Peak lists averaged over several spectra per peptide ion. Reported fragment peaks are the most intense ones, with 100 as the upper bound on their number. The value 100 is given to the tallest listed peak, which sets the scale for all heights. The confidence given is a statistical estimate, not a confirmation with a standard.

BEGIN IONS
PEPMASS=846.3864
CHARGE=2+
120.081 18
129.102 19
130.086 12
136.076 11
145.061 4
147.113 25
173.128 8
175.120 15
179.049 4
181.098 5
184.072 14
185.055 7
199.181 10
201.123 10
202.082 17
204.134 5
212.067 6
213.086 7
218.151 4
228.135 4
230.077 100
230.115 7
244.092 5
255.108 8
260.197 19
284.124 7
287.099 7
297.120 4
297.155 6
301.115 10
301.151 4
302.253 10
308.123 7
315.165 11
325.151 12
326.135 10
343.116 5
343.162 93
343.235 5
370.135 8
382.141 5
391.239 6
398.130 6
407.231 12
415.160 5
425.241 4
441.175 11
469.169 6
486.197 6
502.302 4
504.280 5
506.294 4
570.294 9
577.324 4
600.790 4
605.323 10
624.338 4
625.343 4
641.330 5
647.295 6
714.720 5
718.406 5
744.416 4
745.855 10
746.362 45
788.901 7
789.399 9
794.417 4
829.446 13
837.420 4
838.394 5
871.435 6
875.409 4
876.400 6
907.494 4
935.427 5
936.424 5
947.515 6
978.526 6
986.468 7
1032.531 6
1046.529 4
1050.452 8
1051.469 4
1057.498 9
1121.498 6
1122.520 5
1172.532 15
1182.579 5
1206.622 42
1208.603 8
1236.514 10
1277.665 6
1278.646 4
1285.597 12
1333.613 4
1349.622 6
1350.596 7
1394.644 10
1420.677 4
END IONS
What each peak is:
y1-H2O: 129.102
y1-NH3: 130.086
immonium Y: 136.076
y1: 147.113
a2: 202.082
b2-H2O: 212.067
b2: 230.077
y2: 260.197
a3: 315.165
b3-H2O: 325.151
b3-NH3: 326.135
b3: 343.162
y3-CH4SO: 343.235
internal AYM[Oxidation]: 382.141
y3: 407.231
y4-CH4SO: 506.294
y4: 570.294
y5: 641.330
y7-CH4SO: 871.435
y7: 935.427
y7+i: 936.424
y8-CH4SO: 986.468
y8: 1050.452
y8+i: 1051.469
y9-CH4SO: 1057.498
y9: 1121.498
y10-CH4SO: 1172.532
y10: 1236.514
y11-CH4SO: 1285.597
y11: 1349.622
Best match: NDLLDADYMAYM[Oxidation]LK
Confidence: strong, 95%
Other candidates: none
Mods: oxidation on M12; Calculated mass: 1690.7582 Da; Share of listed intensity explained: 47%; Backbone bonds with an ion: 11 of 13; Species: Escherichia coli

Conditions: Taxonomy: Escherichia coli. Method used for fragmentation: HCD.